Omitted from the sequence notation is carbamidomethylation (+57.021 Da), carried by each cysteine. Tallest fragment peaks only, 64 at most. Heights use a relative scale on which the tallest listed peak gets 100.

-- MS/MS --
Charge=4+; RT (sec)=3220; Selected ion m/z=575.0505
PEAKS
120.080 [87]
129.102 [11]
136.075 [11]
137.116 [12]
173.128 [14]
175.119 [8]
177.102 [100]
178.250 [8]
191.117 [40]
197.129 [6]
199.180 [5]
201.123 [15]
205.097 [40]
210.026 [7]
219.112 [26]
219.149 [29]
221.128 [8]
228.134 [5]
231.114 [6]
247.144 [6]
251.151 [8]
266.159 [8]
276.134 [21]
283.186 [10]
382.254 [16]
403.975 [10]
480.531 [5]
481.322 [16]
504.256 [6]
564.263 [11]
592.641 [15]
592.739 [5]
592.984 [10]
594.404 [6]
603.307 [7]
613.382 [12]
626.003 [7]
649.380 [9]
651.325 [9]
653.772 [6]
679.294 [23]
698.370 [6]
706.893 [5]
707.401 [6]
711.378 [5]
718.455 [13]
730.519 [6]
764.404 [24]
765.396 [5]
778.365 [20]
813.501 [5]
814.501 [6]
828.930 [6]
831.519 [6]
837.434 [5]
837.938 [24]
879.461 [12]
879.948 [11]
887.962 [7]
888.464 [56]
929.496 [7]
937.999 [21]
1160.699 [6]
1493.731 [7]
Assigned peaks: 120.080: imm F; 137.116: y1-H2O; 173.128: int. VT-CO; 177.102: a2; 191.117: int. FA-CO; 201.123: int. VT; 205.097: b2; 219.112: int. FA; 219.149: int. FV-CO; 228.134: int. VQ; 247.144: int. FV; 266.159: y2-NH3; 276.134: b3; 283.186: y2; 382.254: y3; 481.322: y4; 504.256: b5-H2O; 592.641: y15(3+); 594.404: y5; 649.380: y11(2+); 698.370: y18(3+); 706.893: y12(2+); 707.401: y12(2+) iso1; 730.519: y6; 764.404: y13(2+); 828.930: y14-H2O(2+); 837.938: y14(2+); 879.461: y15-H2O(2+); 879.948: y15-NH3(2+); 888.464: y15(2+); 929.496: y16-NH3(2+); 937.999: y16(2+); 1160.699: y10
Likeliest peptide: GFAFVTFDDHDTVDK(+8.01)IVVQK(+8.01) (0.99)
PTMs: a heavy SILAC label on K15 and a heavy SILAC label on K20 | Formula: C93[13C]12H157N21[15N]4O32 | Monoisotopic mass: 2296.1710 Da | Precursor mass error: +0.8 ppm | Explained intensity: 72% | Bond coverage: 14 of 19 | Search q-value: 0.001 | Taxon: Homo sapiens | Measured neutral mass: 2296.173 Da | Stretches of unproven order: G1-F2, D11-D14, Q19-K20

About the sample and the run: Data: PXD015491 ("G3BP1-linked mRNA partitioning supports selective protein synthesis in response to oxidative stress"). Sample source (organism): Homo sapiens. Sample details: strain: PC-3; material: cells; extract: streptavidin pull-down of APEX-biotinylated proteins; silac mix: light empty-vector APEX control and heavy APEX-G3BP1. Protease used: trypsin. The mass spectrometer used was Orbitrap Fusion Lumos, with HCD as the fragmentation method.